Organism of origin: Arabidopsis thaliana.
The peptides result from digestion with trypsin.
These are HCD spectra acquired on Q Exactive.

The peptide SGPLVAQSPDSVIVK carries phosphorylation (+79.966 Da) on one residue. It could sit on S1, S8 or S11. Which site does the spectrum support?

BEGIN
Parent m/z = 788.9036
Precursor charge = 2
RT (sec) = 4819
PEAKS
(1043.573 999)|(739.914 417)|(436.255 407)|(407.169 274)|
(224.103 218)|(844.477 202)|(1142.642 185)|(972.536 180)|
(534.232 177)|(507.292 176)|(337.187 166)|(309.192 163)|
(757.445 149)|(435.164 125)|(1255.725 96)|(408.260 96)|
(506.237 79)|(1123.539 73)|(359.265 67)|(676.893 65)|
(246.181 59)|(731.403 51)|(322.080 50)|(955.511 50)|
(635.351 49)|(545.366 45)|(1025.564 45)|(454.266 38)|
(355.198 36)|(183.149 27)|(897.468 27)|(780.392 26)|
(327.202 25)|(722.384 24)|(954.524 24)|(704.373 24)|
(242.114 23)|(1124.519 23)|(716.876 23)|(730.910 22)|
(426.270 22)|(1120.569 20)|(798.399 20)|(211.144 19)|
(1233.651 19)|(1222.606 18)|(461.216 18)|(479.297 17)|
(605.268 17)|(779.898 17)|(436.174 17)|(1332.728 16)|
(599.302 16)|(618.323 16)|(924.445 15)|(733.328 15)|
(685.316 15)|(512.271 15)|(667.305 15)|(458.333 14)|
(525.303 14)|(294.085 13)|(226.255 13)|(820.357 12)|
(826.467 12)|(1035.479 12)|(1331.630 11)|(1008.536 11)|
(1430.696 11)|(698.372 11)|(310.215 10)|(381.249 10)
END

The modification resides on S1; written in full, S(+79.97)GPLVAQSPDSVIVK. Putting the modification on S1 matches y8 at 844.477, y10 at 1043.573 and y11 at 1142.642; putting it on S8 does not. y8 at 844.477, y10 at 1043.573 and y11 at 1142.642 can be explained by S1 but not by S11.

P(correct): 99%
Assignments: 246.181 [y2], 359.265 [y3], 458.333 [y4], 545.366 [y5], 757.445 [y7], 844.477 [y8], 972.536 [y9], 1043.573 [y10], 1142.642 [y11], 1255.725 [y12], 676.893 [y13²⁺], 322.080 [b3], 435.164 [b4], 534.232 [b5], 605.268 [b6], 733.328 [b7], 820.357 [b8], 1331.630 [b13], 1430.696 [b14], 826.467 [y8-H2O], 954.524 [y9-H2O], 955.511 [y9-NH3], 1025.564 [y10-H2O], 224.103 [b3-H3PO4], 337.187 [b4-H3PO4], 436.255 [b5-H3PO4], 507.292 [b6-H3PO4], 635.351 [b7-H3PO4], 722.384 [b8-H3PO4], 1120.569 [b12-H3PO4], 1233.651 [b13-H3PO4], 294.085 [a3], 407.169 [a4], 506.237 [a5], 739.914 [p-H3PO4²⁺], 779.898 [p-H2O²⁺], 780.392 [p-NH3²⁺], 183.149 [int PL-CO], 211.144 [int PL], 381.249 [int PLVA], 512.271 [int PDSVI]